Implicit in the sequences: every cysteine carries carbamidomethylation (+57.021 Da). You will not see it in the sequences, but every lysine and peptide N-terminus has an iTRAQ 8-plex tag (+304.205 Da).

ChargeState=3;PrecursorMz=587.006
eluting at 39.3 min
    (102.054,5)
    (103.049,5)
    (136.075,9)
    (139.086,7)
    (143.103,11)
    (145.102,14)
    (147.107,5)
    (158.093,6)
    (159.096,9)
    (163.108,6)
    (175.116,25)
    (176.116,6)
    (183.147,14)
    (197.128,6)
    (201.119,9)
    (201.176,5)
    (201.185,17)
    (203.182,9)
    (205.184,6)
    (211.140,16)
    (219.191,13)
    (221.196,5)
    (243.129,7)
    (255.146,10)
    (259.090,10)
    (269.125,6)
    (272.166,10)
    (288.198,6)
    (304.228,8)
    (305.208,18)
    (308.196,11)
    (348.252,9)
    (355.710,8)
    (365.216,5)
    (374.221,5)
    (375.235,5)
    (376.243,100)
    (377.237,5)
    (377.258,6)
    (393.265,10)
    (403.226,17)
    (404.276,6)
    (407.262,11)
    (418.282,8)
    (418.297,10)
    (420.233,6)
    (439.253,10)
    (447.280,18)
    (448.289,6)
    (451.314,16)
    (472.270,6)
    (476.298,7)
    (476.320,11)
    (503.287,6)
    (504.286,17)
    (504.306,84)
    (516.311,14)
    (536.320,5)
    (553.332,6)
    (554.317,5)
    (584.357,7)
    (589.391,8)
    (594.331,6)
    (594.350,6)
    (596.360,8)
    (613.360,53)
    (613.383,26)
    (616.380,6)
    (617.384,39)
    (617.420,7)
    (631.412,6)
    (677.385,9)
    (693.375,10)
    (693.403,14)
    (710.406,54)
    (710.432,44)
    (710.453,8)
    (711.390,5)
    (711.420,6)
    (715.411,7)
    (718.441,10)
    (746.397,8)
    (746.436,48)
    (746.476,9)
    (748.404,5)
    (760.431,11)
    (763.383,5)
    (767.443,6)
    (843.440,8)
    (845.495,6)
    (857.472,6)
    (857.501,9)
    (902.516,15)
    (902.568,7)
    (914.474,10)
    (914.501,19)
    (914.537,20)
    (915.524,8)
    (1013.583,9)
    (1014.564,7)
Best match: AQLEVGFPPIVER - 99%
PTMs: only the fixed ones
Formula: C74[13C]7H131N20[15N]O22
Calculated mass: 1757.9983 Da
Matched intensity: 49%
Bonds covered: 11 of 12
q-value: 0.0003
Neutral mass: 1757.996 Da
Order taken from the database: V11-E12
Annotation: y1 175.116, y3 403.226, y4 516.311, y5 613.360, y6 710.406, y6++ 355.710, y7 857.501, y8 914.501, y9 1013.583, b1 376.243, b2 504.306, b3 617.384, b4 746.436, b5 845.495, b6 902.516, y1-NH3 158.093, y6-NH3 693.403, y7-H2O++ 420.233, a1 348.252, a2 476.320, a3 589.391, int. LE 243.129, int. PPI 308.196, int. PPIV 407.262, int. PIVE 439.253, imm. E 102.054, cleaved tag 305.208

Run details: The origin of the sample is Felis catus. The sample: time: 7 days post-infection. The digestion used trypsin. Data were collected on TripleTOF 5600.